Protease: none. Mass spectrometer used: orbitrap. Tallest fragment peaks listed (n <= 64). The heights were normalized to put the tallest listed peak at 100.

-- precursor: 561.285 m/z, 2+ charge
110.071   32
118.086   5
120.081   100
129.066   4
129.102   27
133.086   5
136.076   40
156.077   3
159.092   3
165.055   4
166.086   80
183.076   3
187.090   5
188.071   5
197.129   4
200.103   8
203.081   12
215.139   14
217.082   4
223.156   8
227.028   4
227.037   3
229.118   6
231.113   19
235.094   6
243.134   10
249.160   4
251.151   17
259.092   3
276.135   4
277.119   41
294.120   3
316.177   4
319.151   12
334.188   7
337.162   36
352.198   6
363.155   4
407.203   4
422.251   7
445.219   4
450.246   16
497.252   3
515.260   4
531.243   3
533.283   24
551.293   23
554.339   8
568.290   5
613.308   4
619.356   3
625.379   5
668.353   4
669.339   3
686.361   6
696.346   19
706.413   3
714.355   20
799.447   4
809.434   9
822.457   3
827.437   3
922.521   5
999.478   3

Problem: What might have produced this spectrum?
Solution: AQHLTYLEF
Chance of being right: 0.99

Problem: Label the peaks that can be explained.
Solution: 166.09 y1 | 200.10 b2 | 337.16 b3 | 450.25 b4 | 551.29 b5 | 714.36 b6 | 827.44 b7 | 277.12 y2-H2O | 183.08 b2-NH3 | 319.15 b3-H2O | 533.28 b5-H2O | 696.35 b6-H2O | 809.43 b7-H2O | 422.25 a4 | 686.36 a6 | 799.45 a7 | 197.13 int LT-H2O | 215.14 int LT | 223.16 int HL-CO | 243.13 int LE | 251.15 int HL | 334.19 int HLT-H2O | 352.20 int HLT | 515.26 int HLTY | 110.07 H immonium | 120.08 F immonium | 136.08 Y immonium

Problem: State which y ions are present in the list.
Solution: y1.